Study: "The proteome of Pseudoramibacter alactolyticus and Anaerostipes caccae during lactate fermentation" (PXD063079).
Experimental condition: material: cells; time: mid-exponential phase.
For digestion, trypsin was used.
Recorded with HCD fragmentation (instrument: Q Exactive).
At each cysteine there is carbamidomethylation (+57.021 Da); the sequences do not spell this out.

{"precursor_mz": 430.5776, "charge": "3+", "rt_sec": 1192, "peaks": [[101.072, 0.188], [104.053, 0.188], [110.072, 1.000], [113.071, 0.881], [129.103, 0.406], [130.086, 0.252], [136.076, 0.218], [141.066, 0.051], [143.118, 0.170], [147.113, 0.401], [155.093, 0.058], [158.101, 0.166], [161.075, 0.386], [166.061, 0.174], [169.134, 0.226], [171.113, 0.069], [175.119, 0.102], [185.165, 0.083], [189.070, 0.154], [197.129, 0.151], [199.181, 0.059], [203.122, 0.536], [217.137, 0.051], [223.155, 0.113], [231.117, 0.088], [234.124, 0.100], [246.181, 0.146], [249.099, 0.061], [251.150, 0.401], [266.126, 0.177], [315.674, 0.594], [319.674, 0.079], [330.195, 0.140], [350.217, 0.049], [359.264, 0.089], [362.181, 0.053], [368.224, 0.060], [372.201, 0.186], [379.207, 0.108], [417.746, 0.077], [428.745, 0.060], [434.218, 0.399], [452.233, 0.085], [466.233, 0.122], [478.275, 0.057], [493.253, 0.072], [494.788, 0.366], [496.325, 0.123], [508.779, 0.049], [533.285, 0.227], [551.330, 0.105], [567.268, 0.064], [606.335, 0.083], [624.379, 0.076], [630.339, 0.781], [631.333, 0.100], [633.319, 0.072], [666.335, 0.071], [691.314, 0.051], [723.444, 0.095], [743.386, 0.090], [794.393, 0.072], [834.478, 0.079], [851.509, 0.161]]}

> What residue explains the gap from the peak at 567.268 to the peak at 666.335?
Gap: 99.067 | Match: valine (V) | Residue mass: 99.068

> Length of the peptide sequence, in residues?
Length: 11 residues.

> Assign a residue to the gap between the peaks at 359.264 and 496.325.
The gap amounts to 137.061; the matching residue is histidine (H) at residue mass 137.059.

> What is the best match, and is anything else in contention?
1) GMIHQVQHLVK - high

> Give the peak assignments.
147.113 (y1), 246.181 (y2), 359.264 (y3), 496.325 (y4), 624.379 (y5), 723.444 (y6), 851.509 (y7), 494.788 (y8(2+)), 330.195 (y8(3+)), 551.330 (y9(2+)), 189.070 (b2), 567.268 (b5), 666.335 (b6), 794.393 (b7), 466.233 (b8(2+)), 129.103 (y1-H2O), 130.086 (y1-NH3), 834.478 (y7-NH3), 417.746 (y7-NH3(2+)), 161.075 (a2), 350.217 (internal HLV), 379.207 (internal IHQ), 478.275 (internal IHQV), 493.253 (internal HQVQ), 101.072 (Imm-Q), 104.053 (Imm-M), 110.072 (Imm-H)